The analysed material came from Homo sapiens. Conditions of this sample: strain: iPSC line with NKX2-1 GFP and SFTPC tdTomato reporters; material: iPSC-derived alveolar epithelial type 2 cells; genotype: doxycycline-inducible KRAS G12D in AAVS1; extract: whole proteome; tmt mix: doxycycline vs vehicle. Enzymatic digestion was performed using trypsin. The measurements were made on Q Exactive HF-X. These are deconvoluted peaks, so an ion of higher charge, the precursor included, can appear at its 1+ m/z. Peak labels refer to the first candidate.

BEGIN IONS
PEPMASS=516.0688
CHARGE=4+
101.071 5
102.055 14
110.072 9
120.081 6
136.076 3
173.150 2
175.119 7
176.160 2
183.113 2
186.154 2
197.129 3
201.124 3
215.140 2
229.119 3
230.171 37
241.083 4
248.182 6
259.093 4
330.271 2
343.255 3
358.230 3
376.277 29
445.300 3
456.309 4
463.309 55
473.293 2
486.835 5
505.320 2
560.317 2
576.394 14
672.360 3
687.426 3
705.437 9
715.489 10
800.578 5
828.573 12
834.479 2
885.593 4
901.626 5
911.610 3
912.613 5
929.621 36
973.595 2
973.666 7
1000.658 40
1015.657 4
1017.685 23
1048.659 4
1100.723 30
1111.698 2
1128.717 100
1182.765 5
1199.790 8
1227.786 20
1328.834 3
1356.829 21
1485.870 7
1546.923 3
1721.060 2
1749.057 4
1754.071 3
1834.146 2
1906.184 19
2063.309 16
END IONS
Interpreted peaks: y1 376.277; y2 463.309; y3 576.394; y4 705.437; y5 834.479; b1 358.230; b2 715.489; b3 828.573; b4 929.621; b5 1000.658; b6 1128.717; b7 1227.786; b8 1356.829; b9 1485.870; y2-H2O 445.300; y4-H2O 687.426; b4-H2O 911.610; b4-H2O^2 456.309; b6-NH3 1111.698; a3 800.578; a4 901.626; a6 1100.723; a7 1199.790; a8 1328.834; int LS-H2O 183.113; int LT-H2O 197.129; int LS 201.124; int LT 215.140; int VE 229.119; int EE-H2O 241.083; int EE 259.093; Q immonium 101.071; E immonium 102.055; whole tag 230.171
Suggested sequence: (tmt)-QK(tmt)LTAQVEELSK(tmt) (99%)
Elemental formula: C83[13C]12H164N19[15N]3O27
Calculated mass: 2060.2450 Da
Matched intensity: 76%
Bond coverage: 11 of 11
Protein: Isoform 2 of Nuclear mitotic apparatus protein 1 (NUMA1, Q14980-2)
Position in protein: 1531-1542
Organism: Homo sapiens
Neutral mass: 2060.246 Da